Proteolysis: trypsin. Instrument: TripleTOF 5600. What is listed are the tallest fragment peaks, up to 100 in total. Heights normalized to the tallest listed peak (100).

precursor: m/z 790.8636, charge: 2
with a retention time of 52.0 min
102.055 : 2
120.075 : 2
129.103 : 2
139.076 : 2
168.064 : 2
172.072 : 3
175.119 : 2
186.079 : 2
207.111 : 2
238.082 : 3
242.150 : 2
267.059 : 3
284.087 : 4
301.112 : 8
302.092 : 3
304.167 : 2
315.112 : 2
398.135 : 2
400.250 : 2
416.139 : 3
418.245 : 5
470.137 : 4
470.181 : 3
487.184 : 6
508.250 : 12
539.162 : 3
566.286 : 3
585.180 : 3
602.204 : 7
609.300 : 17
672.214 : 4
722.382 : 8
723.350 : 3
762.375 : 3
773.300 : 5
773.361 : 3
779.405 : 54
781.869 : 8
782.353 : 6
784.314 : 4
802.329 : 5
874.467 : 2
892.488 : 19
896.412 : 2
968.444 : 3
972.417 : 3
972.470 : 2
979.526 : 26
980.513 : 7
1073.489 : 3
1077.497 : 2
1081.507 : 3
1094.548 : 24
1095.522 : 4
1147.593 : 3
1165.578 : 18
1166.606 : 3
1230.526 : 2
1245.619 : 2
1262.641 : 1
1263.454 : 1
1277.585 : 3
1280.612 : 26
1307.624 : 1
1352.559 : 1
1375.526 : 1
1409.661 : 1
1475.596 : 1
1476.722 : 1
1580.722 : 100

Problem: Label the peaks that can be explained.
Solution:
175.119 → y1 +R
304.167 → y2 +E
508.250 → y4 +GF
609.300 → y5 +T
722.382 → y6 +L
779.405 → y7 +G
892.488 → y8 +L
979.526 → y9 +S
1094.548 → y10 +D
1165.578 → y11 +A
1280.612 → y12 +D
1409.661 → y13 +E
172.072 → b2 +NG
301.112 → b3 +E
416.139 → b4 +D
487.184 → b5 +A
602.204 → b6 +D
802.329 → b8 +SL
972.417 → b10 +GL
1073.489 → b11 +T
1277.585 → b13 +GF
762.375 → y7-NH3
874.467 → y8-H2O
1147.593 → y11-H2O
284.087 → b3-NH3
398.135 → b4-H2O
585.180 → b6-NH3
672.214 → b7-NH3
784.314 → b8-H2O
781.869 → prec-H2O++
782.353 → prec-NH3++
1580.722 → prec
102.055 → imm E

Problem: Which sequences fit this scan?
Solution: NGEDADSLGLTGFER (confident, 99%)

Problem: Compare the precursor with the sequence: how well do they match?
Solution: Compared with the calculated m/z (790.8630), the error amounts to +0.8 ppm.